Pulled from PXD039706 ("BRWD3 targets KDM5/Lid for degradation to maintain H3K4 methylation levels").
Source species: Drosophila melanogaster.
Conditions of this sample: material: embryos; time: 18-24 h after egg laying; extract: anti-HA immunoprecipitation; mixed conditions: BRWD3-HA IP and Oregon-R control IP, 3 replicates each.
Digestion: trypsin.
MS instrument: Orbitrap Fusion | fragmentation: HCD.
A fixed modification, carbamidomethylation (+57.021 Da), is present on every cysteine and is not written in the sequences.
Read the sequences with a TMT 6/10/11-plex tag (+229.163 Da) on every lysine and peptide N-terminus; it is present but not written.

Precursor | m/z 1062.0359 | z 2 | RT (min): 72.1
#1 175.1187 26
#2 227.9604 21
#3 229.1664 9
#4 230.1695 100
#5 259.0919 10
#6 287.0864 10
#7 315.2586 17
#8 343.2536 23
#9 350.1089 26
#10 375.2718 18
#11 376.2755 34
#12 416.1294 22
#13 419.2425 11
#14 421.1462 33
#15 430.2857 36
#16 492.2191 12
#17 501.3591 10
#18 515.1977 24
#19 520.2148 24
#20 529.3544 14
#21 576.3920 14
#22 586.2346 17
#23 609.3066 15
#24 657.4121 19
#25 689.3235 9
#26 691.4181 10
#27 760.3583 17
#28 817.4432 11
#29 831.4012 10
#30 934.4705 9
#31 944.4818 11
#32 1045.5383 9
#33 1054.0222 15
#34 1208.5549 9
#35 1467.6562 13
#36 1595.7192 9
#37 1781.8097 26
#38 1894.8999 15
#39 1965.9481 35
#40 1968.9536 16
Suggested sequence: LSVQCVCNTGVQELMR (90%)
Formula: C84[13C]4H152N25[15N]O28S3; Share of listed intensity explained: 35%; Bonds covered: 7 of 15; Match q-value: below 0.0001; Observed mass: 2122.057 Da; Residues the ladder does not order: V6-E13, L14-M15
Peak assignments: {"175.12": "y1", "230.17": "cleaved tag", "315.26": "a1", "343.25": "b1", "419.24": "y3", "430.29": "b2", "501.36": "a3", "529.35": "b3", "657.41": "b4", "817.44": "b5"}